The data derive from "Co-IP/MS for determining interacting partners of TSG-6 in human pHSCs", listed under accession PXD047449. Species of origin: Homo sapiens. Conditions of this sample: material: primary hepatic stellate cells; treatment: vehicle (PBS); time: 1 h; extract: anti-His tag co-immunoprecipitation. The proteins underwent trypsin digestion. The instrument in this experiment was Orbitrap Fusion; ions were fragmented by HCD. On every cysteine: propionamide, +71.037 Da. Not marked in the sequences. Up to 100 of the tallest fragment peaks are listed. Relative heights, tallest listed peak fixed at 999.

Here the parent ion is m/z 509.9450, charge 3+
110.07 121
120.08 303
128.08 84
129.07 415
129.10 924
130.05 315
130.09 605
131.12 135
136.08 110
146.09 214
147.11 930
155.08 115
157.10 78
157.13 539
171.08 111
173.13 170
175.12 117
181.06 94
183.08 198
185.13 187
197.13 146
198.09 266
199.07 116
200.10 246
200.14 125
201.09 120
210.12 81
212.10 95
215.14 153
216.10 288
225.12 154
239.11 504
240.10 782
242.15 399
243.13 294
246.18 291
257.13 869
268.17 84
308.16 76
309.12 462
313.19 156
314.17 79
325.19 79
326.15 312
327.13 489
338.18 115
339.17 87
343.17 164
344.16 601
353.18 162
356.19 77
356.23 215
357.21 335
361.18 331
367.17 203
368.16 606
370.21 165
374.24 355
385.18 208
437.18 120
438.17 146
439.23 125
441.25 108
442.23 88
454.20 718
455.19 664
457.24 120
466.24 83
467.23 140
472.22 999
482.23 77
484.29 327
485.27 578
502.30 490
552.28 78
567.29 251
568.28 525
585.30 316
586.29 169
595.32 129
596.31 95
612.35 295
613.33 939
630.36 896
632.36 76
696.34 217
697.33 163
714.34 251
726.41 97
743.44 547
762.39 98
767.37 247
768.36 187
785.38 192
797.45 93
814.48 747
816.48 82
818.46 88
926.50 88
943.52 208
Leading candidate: QSQQLEALQQQVK
Assignment confidence: 99%
Competing matches: none found
Mods: none | Molecular formula: C64H110N20O23 | Theoretical neutral mass: 1526.8053 Da | Mass error: +5.2 ppm | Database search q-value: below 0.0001 | Species: Homo sapiens | Neutral mass: 1526.813 Da | Order not fixed by the main ion series: Q1-S2
Assignments:
- y1+, 147.11
- y2+, 246.18
- y3+, 374.24
- y4+, 502.30
- y5+, 630.36
- y6+, 743.44
- y7+, 814.48
- y8+, 943.52
- b2+, 216.10
- b3+, 344.16
- b4+, 472.22
- b5+, 585.30
- b6+, 714.34
- b7+, 785.38
- y1-H2O+, 129.10
- y1-NH3+, 130.09
- y3-H2O+, 356.23
- y3-NH3+, 357.21
- y4-NH3+, 485.27
- y5-NH3+, 613.33
- y6-NH3+, 726.41
- y7-NH3+, 797.45
- y8-NH3+, 926.50
- b2-H2O+, 198.09
- b2-NH3+, 199.07
- b3-H2O+, 326.15
- b3-NH3+, 327.13
- b4-H2O+, 454.20
- b4-NH3+, 455.19
- b5-H2O+, 567.29
- b5-NH3+, 568.28
- b6-H2O+, 696.34
- b7-H2O+, 767.37
- b7-NH3+, 768.36
- int AL-CO, 157.13
- int EA-H2O, 183.08
- int AL, 185.13
- int EA, 201.09
- int LE-CO, 215.14
- int LE-H2O, 225.12
- int QL, 242.15
- int LE, 243.13
- int QQ, 257.13
- int ALQ, 313.19
- int LEA, 314.17
- int QQV, 356.19
- int QQL, 370.21
- int QQQ, 385.18
- int ALQQ, 441.25
- int QLEA, 442.23
- int SQQL, 457.24